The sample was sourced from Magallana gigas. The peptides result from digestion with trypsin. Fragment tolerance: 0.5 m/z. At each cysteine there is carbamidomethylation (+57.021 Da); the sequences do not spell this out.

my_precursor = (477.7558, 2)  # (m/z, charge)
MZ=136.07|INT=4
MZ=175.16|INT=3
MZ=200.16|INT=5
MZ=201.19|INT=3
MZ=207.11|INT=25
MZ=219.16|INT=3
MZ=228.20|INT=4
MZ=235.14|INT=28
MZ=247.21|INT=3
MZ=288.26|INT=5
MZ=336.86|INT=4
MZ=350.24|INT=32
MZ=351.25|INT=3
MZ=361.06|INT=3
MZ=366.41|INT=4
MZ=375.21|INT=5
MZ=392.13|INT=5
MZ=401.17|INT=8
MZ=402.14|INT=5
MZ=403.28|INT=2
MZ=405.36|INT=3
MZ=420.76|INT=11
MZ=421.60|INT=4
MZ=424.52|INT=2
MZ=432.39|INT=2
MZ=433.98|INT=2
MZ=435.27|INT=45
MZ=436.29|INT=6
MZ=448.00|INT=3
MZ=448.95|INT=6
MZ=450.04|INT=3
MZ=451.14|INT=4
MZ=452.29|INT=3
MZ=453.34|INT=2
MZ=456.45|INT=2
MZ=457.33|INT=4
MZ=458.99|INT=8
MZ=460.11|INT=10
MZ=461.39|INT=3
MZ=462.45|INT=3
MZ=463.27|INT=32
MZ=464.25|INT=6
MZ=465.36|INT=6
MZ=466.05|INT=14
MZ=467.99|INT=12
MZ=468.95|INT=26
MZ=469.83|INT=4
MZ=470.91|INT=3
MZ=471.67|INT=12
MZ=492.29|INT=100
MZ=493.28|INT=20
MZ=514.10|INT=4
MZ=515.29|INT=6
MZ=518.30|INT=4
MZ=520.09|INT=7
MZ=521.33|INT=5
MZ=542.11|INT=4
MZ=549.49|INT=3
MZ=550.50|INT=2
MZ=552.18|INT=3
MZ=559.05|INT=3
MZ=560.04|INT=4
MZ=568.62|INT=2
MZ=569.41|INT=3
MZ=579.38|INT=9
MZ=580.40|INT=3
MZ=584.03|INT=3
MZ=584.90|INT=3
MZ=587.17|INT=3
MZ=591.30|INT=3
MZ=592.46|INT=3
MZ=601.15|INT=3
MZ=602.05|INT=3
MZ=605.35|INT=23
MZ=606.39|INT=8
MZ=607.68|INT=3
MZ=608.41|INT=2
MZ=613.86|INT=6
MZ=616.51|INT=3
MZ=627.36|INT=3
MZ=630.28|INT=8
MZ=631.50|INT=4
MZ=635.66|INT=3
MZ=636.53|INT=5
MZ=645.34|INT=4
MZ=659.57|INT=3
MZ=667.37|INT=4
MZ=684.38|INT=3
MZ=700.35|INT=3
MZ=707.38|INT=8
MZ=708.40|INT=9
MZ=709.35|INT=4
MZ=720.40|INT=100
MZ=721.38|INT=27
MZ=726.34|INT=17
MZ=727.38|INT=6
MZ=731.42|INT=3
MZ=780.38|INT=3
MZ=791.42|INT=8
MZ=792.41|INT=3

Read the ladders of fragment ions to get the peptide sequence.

The precursor sits at m/z 477.7558 with charge 2+, so the neutral mass is 953.497 Da.

For the y series, read from the C-terminus and start from water plus a proton (19.018):
y1 175.16: +156.14 = R
y2 288.26: +113.10 = L/I
y3 435.27: +147.01 = F
y4 492.29: +57.02 = G
y5 605.35: +113.06 = L/I
y6 720.40: +115.05 = D
y7 791.42: +71.02 = A
Interval from the last y ion to the full peptide (MH+): 163.08 = Y

b ions in order from the N-terminus, measured from a proton (1.007):
b2 235.14: +234.13 = possibly A + Y, or F + S, or H + P, or M(+15.99) + S (order not shown)
b3 350.24: +115.10 = D
b4 463.27: +113.03 = L/I
b6 667.37: +204.10 = possibly F + G, or G + M(+15.99) (order not shown)
b7 780.38: +113.01 = L/I
Mass difference, last b ion to MH+ minus H2O: 156.11 = R

Peptide: YADIGFLR | calculated mass: 953.497 Da. The steps do not tell L from I, so the letters chosen there are not shown by the ladders.

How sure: 0.99
Annotated peaks: 175.16 (y1) | 207.11 (a2) | 235.14 (b2) | 288.26 (y2) | 350.24 (b3) | 351.25 (b3 13C) | 435.27 (y3) | 436.29 (y3 13C) | 463.27 (b4) | 464.25 (b4 13C) | 468.95 (precursor-H2O 2+) | 492.29 (y4) | 493.28 (y4 13C) | 605.35 (y5) | 606.39 (y5 13C) | 667.37 (b6) | 720.40 (y6) | 721.38 (y6 13C) | 780.38 (b7) | 791.42 (y7) | 792.41 (y7 13C)